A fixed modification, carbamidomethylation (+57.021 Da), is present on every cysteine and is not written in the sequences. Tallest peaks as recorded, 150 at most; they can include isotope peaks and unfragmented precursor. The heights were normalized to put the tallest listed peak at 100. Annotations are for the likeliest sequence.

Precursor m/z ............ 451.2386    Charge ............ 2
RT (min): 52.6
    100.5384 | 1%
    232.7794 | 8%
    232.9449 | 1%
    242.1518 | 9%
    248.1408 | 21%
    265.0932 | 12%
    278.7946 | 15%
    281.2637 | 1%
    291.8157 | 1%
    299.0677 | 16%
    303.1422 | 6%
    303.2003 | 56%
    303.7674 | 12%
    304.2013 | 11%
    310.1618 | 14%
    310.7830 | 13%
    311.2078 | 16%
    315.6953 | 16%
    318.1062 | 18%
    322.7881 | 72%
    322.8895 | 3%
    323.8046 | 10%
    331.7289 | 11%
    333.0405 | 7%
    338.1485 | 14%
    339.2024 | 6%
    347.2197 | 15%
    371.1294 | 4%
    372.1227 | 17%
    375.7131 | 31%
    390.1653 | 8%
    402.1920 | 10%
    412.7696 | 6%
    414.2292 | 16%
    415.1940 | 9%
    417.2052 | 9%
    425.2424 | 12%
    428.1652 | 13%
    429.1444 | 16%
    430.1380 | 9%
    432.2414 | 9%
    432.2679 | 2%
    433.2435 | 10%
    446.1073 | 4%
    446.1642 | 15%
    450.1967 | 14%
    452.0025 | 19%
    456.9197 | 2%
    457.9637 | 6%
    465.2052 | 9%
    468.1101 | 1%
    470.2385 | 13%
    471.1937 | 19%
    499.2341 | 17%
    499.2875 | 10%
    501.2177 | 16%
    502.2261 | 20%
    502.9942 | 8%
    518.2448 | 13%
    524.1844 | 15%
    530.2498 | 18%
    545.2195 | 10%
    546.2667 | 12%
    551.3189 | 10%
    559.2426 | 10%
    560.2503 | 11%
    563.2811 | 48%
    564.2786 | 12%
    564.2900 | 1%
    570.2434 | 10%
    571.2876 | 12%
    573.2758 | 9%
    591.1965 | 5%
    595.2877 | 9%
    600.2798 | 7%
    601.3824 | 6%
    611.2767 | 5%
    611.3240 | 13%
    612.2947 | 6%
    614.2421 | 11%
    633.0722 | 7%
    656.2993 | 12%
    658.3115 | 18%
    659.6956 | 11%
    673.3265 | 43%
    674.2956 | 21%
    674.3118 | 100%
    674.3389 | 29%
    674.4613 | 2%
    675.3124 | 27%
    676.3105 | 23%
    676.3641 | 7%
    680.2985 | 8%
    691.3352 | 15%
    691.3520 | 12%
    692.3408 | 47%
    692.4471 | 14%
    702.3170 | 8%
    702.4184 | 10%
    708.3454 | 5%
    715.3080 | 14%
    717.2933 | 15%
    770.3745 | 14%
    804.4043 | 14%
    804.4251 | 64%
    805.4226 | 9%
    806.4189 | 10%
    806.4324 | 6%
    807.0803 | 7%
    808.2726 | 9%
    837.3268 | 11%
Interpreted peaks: 674.3118 is y6-NH3 | 804.4251 is y7 | 303.2003 is y3 | 563.2811 is y5 | 673.3265 is y6-H2O | 675.3124 is y6-NH3 13C | 676.3105 is y6-NH3 13C2 | 502.2261 is internal IQME | 414.2292 is y4-H2O | 311.2078 is a3 | 446.1642 is internal QMEG | 470.2385 is b4 | 656.2993 is b6 | 691.3520 is y6 | 304.2013 is y3 13C | 432.2414 is y4 | 805.4226 is y7 13C | 806.4324 is y7 13C2 | 339.2024 is b3
Best candidate: PIQMEGVK
Estimated confidence: secure, 99%
Monoisotopic mass: 900.4739 Da
Precursor mass error: -12.5 ppm
Explained intensity: 32%
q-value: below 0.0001
Neutral mass: 900.463 Da
Peptide ends: one end was not made by the enzyme

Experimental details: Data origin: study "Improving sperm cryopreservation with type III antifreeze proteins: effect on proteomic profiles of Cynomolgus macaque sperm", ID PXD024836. Recorded for this sample: organism: Macaca fascicularis; material: sperm. The proteins had been digested by trypsin. The experiment used timsTOF Pro as its mass spectrometer.